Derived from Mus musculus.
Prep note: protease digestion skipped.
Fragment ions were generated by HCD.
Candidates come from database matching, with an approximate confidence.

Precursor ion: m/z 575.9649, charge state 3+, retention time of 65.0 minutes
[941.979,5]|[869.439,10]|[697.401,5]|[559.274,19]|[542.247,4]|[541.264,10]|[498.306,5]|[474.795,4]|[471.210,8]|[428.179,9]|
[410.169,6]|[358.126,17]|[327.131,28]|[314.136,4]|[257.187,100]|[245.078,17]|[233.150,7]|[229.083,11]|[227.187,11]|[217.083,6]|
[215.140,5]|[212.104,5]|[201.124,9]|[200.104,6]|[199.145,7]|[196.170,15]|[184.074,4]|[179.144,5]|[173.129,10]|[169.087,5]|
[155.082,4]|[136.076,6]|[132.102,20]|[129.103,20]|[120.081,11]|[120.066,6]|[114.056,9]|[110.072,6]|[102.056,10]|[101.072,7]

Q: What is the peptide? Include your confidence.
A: (+42.01)-ADEIAKAQVAQPGGDTI - 99%

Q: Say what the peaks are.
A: 101.072 Q immonium, 102.056 E immonium, 114.056 b1, 132.102 y1, 212.104 int PGG, 215.140 y2-H2O, 229.083 b2, 233.150 y2, 327.131 int PGGD, 358.126 b3, 428.179 int PGGDT, 471.210 b4, 541.264 y6-H2O, 542.247 b5, 559.274 y6, 869.439 b8

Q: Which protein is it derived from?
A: Adenosine 5'-monophosphoramidase HINT1 (Hint1, P70349), residues 2 to 18.

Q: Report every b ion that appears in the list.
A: b1, b2, b3, b4, b5 and b8.

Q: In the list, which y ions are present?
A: y1, y2 and y6.

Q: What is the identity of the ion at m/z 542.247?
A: That's b5 at m/z 542.247, in other words the first 5 residues (ADEIA), charge 1+.